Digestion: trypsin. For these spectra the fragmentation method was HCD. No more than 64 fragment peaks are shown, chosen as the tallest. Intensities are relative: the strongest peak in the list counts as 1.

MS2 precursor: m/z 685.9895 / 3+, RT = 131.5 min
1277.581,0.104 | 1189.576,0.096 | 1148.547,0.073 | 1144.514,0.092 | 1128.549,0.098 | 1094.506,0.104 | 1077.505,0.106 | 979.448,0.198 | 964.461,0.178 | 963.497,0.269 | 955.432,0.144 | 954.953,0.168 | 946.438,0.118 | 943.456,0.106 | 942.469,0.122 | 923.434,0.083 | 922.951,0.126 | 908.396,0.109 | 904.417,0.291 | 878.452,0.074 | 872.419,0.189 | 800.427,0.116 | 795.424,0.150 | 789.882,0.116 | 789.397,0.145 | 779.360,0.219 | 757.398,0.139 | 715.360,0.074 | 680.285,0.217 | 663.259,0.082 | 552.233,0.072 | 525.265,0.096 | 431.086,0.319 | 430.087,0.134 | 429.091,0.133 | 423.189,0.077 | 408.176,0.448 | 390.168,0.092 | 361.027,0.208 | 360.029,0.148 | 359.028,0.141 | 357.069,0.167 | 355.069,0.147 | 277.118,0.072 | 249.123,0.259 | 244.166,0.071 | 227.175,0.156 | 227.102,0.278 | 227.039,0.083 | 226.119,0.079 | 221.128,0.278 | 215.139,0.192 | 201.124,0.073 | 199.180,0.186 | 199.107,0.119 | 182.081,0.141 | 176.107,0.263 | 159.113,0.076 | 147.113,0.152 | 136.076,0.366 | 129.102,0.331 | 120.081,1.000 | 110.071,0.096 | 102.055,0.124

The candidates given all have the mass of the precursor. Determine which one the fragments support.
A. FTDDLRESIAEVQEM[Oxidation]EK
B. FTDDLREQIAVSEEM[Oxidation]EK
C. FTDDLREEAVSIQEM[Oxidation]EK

Option A: FTDDLRESIAEVQEM[Oxidation]EK.

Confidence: 99%
What each peak is: y1+ at 147.113, y3+ at 423.189, y4+ at 552.233, y5+ at 680.285, y6+ at 779.360, y7+ at 908.396, y8+ at 979.448, y13++ at 789.397, y15++ at 904.417, y16++ at 954.953, b2+ at 249.123, b9+ at 1077.505, b10+ at 1148.547, b11+ at 1277.581, b16++ at 955.432, y1-H2O+ at 129.102, y5-NH3+ at 663.259, y6-CH4SO+ at 715.360, y13-CH4SO++ at 757.398, y15-CH4SO++ at 872.419, y16-CH4SO++ at 922.951, b8-H2O+ at 946.438, a2+ at 221.128, imm(E) at 102.055, imm(F) at 120.081